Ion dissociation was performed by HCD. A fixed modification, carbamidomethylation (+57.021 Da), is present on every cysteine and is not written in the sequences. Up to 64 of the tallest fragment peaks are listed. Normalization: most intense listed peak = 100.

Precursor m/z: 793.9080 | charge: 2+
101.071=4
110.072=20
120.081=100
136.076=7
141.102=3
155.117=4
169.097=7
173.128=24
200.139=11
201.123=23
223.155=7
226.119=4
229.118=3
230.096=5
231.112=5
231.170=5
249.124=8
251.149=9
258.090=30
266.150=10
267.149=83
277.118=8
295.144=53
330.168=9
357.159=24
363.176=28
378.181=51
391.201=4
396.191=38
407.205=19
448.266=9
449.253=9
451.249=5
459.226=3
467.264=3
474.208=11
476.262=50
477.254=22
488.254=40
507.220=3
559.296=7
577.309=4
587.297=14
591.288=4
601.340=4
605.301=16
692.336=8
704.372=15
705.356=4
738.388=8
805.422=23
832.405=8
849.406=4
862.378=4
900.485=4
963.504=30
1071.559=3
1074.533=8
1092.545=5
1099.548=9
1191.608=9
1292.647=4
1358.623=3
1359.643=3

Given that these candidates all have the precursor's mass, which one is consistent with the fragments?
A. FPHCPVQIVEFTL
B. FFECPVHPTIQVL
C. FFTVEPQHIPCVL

FFTVEPQHIPCVL, choice C. b and y ions with a match: 0 for A, 3 for B and 13 for C.

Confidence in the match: 0.99
Fragment assignments: [(120.081, "imm F"), (267.149, "a2"), (295.144, "b2"), (378.181, "b3-H2O"), (476.262, "internal PQHI"), (488.254, "y4"), (396.191, "b3"), (963.504, "y8"), (258.090, "internal PC"), (363.176, "internal PQH"), (357.159, "internal PCV"), (173.128, "internal TV-CO"), (201.123, "internal TV"), (477.254, "b4-H2O"), (110.072, "imm H"), (587.297, "y10-H2O++"), (1099.548, "b9"), (251.149, "internal HI"), (1191.608, "y10"), (738.388, "y6"), (1074.533, "y9-H2O"), (249.124, "internal FT"), (223.155, "internal HI-CO"), (231.112, "internal FT-H2O"), (230.096, "internal PC-CO"), (1092.545, "y9"), (231.170, "y2"), (1292.647, "y11"), (226.119, "internal PQ"), (391.201, "y3"), (849.406, "b7"), (601.340, "y5"), (101.071, "imm Q"), (229.118, "internal VE"), (1071.559, "a9")]